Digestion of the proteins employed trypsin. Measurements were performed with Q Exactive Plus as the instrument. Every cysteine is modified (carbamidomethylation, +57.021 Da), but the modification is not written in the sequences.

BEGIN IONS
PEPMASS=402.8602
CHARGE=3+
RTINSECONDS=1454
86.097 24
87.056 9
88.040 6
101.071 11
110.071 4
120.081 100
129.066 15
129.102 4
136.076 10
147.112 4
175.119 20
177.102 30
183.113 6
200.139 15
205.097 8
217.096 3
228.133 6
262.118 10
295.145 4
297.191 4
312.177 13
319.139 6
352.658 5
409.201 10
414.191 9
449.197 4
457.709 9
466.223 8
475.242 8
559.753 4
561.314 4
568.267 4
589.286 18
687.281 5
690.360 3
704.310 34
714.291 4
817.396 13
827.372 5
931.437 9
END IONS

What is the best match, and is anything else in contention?
1. AGFNLDNYHR - almost certain

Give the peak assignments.
86.097 [Imm-L/I], 87.056 [Imm-N], 88.040 [Imm-D], 101.071 [a2], 110.071 [Imm-H], 120.081 [Imm-F], 129.066 [b2], 136.076 [Imm-Y], 175.119 [y1], 177.102 [int(GF-CO)], 200.139 [int(NL-CO)], 205.097 [int(GF)], 228.133 [int(NL)], 262.118 [int(FN)], 295.145 [y4++], 312.177 [y2], 319.139 [int(GFN)], 352.658 [y5++], 409.201 [y6++], 457.709 [y7-NH3++], 466.223 [y7++], 475.242 [y3], 559.753 [y9-NH3++], 568.267 [y9++], 589.286 [y4], 687.281 [y5-NH3], 704.310 [y5], 817.396 [y6], 931.437 [y7]